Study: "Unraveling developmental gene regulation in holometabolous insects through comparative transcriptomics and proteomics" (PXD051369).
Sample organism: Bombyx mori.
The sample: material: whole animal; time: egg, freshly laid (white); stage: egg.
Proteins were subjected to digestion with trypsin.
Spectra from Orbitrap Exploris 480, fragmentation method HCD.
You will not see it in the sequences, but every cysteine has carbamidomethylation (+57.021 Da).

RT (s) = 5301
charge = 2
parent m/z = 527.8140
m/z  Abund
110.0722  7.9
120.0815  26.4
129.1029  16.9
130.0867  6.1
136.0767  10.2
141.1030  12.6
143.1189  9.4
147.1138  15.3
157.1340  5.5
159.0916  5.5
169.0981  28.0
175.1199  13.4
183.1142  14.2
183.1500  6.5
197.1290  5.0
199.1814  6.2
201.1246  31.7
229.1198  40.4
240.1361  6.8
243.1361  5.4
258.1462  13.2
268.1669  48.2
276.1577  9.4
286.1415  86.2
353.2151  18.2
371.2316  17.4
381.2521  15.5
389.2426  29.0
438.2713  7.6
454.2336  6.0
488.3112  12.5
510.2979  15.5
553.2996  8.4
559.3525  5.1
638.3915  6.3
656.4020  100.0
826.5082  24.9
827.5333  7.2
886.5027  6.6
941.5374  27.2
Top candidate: IDGLPAVLEK, very high, 99%
Modified residues: none
Molecular formula: C48H83N11O15
Share of listed intensity explained: 77%
Bonds covered: 9 of 9
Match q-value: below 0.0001
Residues the ladder does not order: none
Matched peaks:
y1-H2O	129.1029
y1-NH3	130.0867
internal PA-CO	141.1030
y1	147.1138
internal PA	169.0981
a2	201.1246
b2	229.1198
internal LE	243.1361
a3	258.1462
internal GLP	268.1669
y2	276.1577
b3	286.1415
y3-H2O	371.2316
internal LPAV	381.2521
y3	389.2426
y4	488.3112
internal PAVLE	510.2979
y5	559.3525
y6-H2O	638.3915
y6	656.4020
y8	826.5082
y9	941.5374